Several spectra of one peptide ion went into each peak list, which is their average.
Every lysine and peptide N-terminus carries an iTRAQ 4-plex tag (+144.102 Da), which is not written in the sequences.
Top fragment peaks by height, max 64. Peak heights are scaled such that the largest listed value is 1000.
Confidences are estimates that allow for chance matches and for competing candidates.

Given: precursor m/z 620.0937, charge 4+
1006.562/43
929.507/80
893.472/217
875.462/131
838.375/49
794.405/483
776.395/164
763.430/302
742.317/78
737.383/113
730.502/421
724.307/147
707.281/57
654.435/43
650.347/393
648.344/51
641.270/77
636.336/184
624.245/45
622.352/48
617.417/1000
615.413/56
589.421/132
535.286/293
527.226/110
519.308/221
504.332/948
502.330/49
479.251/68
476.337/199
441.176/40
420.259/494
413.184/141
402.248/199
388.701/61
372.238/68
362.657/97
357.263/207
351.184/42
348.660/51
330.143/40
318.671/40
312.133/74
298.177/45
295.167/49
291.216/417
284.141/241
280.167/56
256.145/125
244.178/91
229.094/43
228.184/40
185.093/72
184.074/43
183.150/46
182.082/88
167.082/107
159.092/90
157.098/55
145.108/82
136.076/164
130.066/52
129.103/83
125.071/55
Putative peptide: VLFLLPWENNTLVGTTDEK, almost certain, 99%
Modifications: only the fixed ones | Formula: C109[13C]6H181N25[15N]2O33 | Intensity explained: 72% | Cleavages seen: 13 of 18 | Order taken from the database: P6-T11
Fragment matches:
internal VG-CO: 129.103
cleaved tag: 145.108
internal VG: 157.098
Imm-W: 159.092
internal NN: 229.094
b1: 244.178
internal PW-CO: 256.145
internal PW: 284.141
y1: 291.216
internal NNT-H2O: 312.133
y4++: 318.671
internal NNT: 330.143
b2: 357.263
y6-H2O++: 388.701
y2-H2O: 402.248
internal PWE: 413.184
y2: 420.259
a3: 476.337
b3: 504.332
internal PWEN: 527.226
y3: 535.286
a4: 589.421
b4: 617.417
y4: 636.336
internal PWENN: 641.270
b5: 730.502
y5: 737.383
internal PWENNT: 742.317
y6-H2O: 776.395
y6: 794.405
y7-H2O: 875.462
y7: 893.472
y8: 1006.562

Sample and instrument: Sample: Plasmodium falciparum. MS/MS fragmentation: HCD.